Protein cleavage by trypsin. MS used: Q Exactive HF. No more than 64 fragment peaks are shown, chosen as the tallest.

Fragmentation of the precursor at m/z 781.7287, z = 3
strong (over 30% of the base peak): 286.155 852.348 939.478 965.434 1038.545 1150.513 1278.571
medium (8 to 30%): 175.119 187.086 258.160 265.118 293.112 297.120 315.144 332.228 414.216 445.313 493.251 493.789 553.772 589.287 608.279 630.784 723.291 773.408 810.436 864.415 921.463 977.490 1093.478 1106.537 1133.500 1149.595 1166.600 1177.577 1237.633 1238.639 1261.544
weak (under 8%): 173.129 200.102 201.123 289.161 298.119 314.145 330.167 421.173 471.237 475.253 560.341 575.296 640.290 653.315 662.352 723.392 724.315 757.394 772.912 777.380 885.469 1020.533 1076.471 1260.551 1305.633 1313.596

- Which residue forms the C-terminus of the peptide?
  Lysine [K].

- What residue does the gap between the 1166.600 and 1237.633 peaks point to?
  The gap equals 71.033 and corresponds to alanine (A), which has a residue mass of 71.037.

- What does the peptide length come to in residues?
  Number of residues: 20.

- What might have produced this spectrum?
  YEQKIDSLEAQVESYDLGKK
Assignment confidence: very high, 99%

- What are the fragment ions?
  939.478: y8 | 1038.545: y9 | 810.436: y7 | 445.313: y4 | 265.118: a2 | 977.490: b8 | 553.772: b9++ | 1149.595: y10-NH3 | 293.112: b2 | 1177.577: b10 | 1106.537: b9 | 921.463: y8-H2O | 589.287: b10++ | 332.228: y3 | 1238.639: y11 isotope | 864.415: b7 | 1237.633: y11 | 1166.600: y10 | 575.296: y10-NH3++ | 777.380: b6 | 662.352: b5 | 1305.633: b11 | 421.173: b3 | 653.315: b11++ | 560.341: y5 | 330.167: int. SLE | 723.392: y6 | 1020.533: y9-H2O

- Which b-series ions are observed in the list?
  b2, b3, b5, b6, b7, b8, b9, b10 and b11.

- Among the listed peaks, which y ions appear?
  y3, y4, y5, y6, y7, y8, y9, y10 and y11.